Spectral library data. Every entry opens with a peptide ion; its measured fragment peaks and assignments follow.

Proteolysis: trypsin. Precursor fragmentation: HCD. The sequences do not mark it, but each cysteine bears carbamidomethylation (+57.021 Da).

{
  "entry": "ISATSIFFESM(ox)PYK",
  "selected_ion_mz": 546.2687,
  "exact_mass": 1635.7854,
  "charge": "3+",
  "x": [103.055, 110.072, 115.087, 120.081, 129.102, 130.086, 133.086, 136.076, 143.118, 147.113, 155.081, 169.097, 169.134, 170.060, 173.129, 175.119, 183.149, 197.128, 201.123, 207.113, 211.144, 213.087, 233.128, 233.165, 242.113, 249.123, 251.150, 261.124, 287.172, 302.149, 310.176, 311.134, 316.165, 346.665, 363.199, 398.219, 402.246, 407.229, 423.703, 424.217, 442.231, 476.283, 549.312, 556.308, 565.321, 573.335, 577.297, 582.346, 641.294, 644.372, 671.882, 692.323, 706.340, 719.383, 721.419, 770.339, 791.443, 810.420, 846.397, 853.407, 917.405, 923.479, 945.514, 995.567],
  "intensity": [5, 6, 5, 100, 5, 4, 6, 4, 8, 5, 7, 5, 32, 4, 7, 23, 9, 17, 5, 4, 6, 5, 6, 5, 5, 4, 9, 5, 7, 4, 4, 5, 6, 6, 11, 10, 6, 20, 5, 6, 9, 12, 6, 5, 6, 52, 6, 5, 7, 17, 9, 23, 7, 5, 9, 10, 13, 4, 9, 7, 7, 7, 5, 4],
  "assignment": ["", "", "", "F immonium", "y1-H2O", "y1-NH3", "", "Y immonium", "", "y1", "", "", "", "", "a2", "", "", "", "b2", "", "", "", "", "", "", "", "", "", "", "", "y2", "", "", "", "", "", "", "y3", "", "", "b5-H2O", "", "", "", "", "", "y5-CH4SO", "", "y5", "", "", "", "y6-CH4SO", "", "", "y6", "", "", "", "y7-CH4SO", "y7", "", "", ""]
}
Assignment confidence: firm, 99%